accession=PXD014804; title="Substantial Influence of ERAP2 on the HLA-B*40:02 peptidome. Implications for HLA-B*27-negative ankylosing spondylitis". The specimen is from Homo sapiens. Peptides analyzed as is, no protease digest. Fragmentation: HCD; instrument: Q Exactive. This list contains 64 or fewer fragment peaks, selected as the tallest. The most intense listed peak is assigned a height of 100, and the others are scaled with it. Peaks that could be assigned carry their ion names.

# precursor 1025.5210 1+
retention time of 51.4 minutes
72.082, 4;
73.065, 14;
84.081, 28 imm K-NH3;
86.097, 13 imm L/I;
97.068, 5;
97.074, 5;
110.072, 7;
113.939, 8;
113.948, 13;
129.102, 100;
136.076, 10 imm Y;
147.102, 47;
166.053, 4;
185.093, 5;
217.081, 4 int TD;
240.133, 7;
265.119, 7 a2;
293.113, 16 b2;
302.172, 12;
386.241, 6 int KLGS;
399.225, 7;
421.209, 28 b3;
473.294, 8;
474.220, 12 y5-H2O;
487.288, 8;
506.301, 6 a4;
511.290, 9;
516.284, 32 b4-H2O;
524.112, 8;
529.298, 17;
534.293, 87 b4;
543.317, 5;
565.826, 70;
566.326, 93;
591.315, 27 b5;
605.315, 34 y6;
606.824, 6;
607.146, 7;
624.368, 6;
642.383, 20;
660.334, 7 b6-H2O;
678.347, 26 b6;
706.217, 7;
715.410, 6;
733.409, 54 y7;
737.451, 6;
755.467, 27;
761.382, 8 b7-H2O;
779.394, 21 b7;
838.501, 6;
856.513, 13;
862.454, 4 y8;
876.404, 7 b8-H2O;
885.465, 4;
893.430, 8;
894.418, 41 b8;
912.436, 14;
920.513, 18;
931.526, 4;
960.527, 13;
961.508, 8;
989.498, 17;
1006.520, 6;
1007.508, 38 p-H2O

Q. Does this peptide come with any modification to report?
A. No, none.

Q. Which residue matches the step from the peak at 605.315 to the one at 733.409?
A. gap=128.094; residue=lysine (K); residue mass=128.095

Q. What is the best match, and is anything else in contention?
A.
1) YEKLGSTDL	90%

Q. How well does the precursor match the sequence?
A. The error is +5.9 ppm relative to the theoretical m/z of 1025.5150.

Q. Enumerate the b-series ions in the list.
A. b2, b3, b4, b5, b6, b7 and b8.

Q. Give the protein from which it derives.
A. Endoplasmic reticulum transmembrane helix translocase (ATP13A1, Q9HD20), residues 639 to 647.

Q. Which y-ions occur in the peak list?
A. y6, y7 and y8.